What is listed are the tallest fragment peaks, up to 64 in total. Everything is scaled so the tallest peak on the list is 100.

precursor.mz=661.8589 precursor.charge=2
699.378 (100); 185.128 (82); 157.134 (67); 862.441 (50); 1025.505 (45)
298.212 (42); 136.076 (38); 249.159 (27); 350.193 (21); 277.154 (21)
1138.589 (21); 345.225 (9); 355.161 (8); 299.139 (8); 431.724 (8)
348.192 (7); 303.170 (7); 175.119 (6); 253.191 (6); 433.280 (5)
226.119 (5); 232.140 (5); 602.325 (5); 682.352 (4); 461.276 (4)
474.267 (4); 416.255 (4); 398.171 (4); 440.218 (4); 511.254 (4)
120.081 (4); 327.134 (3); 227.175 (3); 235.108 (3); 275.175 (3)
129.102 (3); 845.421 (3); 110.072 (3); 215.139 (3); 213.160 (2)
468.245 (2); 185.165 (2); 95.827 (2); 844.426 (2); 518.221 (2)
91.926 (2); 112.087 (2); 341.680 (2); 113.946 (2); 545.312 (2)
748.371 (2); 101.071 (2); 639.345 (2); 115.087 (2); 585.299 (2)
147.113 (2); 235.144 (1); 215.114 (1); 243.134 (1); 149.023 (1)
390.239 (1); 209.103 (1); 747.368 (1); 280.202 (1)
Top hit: AILYYPQEIGR 95%
Modified residues: none | Monoisotopic mass: 1321.7030 Da | Error: +0.2 ppm | Bond coverage: 9 of 10 | Neutral mass: 1321.703 Da | Order not fixed by the main ion series: A1-I2
Annotation: 699.378 y6 | 185.128 b2 | 157.134 a2 | 862.441 y7 | 1025.505 y8 | 298.212 b3 | 136.076 Imm-Y | 249.159 int LY-CO | 350.193 y6++ | 277.154 int LY | 1138.589 y9 | 345.225 y3 | 355.161 int PQE | 299.139 int YY-CO | 431.724 y7++ | 175.119 y1 | 433.280 a4 | 226.119 int PQ | 232.140 y2 | 602.325 y5 | 682.352 y6-NH3 | 461.276 b4 | 474.267 y4 | 440.218 int LYY | 327.134 int YY | 227.175 int IL | 845.421 y7-NH3 | 215.139 int EI-CO | 468.245 int PQEI | 844.426 y7-H2O | 518.221 int YPQE | 112.087 Imm-R-NH3 | 341.680 y6-NH3++ | 101.071 Imm-Q | 585.299 y5-NH3 | 215.114 y2-NH3 | 243.134 int EI | 390.239 int ILY | 280.202 b3-H2O

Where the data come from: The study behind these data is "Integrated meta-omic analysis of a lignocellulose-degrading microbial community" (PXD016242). The sample: organism: SEM1b microbial consortium (Ruminiclostridium thermocellum, Coprothermobacter proteolyticus, Methanothermobacter thermautotrophicus and others); material: cells from culture; medium: spruce cellulose medium; time: 13 h. Protease used: trypsin. Measured on Q Exactive (HCD).